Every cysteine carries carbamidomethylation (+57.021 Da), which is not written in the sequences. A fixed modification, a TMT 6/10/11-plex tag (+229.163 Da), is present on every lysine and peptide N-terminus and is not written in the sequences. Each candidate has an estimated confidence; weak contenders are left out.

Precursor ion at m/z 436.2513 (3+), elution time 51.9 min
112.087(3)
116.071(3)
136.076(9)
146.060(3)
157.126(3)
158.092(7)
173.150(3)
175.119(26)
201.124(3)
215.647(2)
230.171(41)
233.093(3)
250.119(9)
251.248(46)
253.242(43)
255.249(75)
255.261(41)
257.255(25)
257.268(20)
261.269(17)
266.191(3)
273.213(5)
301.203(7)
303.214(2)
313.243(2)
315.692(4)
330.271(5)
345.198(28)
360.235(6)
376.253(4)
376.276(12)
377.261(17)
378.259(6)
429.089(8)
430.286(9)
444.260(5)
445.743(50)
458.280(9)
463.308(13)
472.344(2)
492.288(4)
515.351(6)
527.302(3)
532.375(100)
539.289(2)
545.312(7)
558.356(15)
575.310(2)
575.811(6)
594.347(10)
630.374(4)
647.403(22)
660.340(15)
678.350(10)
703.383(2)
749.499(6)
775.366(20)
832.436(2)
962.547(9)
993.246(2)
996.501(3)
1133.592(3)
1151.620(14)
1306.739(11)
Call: DISDN[+0.9840]KR (99%)
Mods: deamidation on N5
Backbone bonds with an ion: 6 of 6
Precursor neutral mass: 1305.732 Da
Order not fixed by the main ion series: none
Fragment annotation:
- y1+, 175.119
- y2+, 532.375
- y3+, 647.403
- y6+, 962.547
- b1+, 345.198
- b2+, 458.280
- b3+, 545.312
- b4+, 660.340
- b5+, 775.366
- y1-NH3+, 158.092
- y2-NH3+, 515.351
- y3-NH3+, 630.374
- y3-NH3++, 315.692
- y5-NH3+, 832.436
- b3-H2O+, 527.302
- a2+, 430.286
- precursor+, 1306.739
- imm R-NH3, 112.087
- whole tag, 230.171

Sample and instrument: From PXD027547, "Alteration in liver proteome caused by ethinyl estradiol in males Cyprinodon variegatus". The sample material stems from Cyprinodon variegatus. Sample details: run type: fraction series; material: liver; sex: male; TMT mix: 5 ethinyl estradiol 100 ng/L pools and 5 solvent control (DMSO) pools; time: 7 days exposure. Proteins were proteolysed with trypsin. The spectra were recorded on LTQ Orbitrap Elite.